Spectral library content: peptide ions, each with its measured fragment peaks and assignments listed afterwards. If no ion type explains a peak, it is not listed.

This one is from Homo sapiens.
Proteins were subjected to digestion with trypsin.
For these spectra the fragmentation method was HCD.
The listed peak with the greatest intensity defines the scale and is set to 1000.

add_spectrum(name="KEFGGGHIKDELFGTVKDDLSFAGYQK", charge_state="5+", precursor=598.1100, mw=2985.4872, m_z=[110.072, 120.082, 129.103, 136.077, 147.114, 191.120, 201.126, 219.114, 223.109, 240.135, 257.161, 258.146, 275.172, 283.651, 292.130, 438.236, 495.259, 549.270, 566.295, 653.663, 656.339, 713.357, 729.878, 800.407, 858.443, 1143.525], rel_int=[58, 1000, 381, 184, 47, 45, 54, 39, 61, 93, 59, 212, 78, 41, 67, 65, 676, 60, 583, 51, 83, 283, 68, 90, 84, 71], ann=["H immonium", "F immonium", "y1-H2O", "Y immonium", "y1", "internal-FA-CO", "internal-TV", "internal-FA", "b4-NH3++", "b2-H2O", "y2-H2O", "b2", "y2", "y5++", "internal-YQ", "y3", "y4", "y5-NH3", "y5", "b18+++", "b12++", "y6", "b13++", "y7", "b16++", "y10"])
Confidence: almost certain, 99%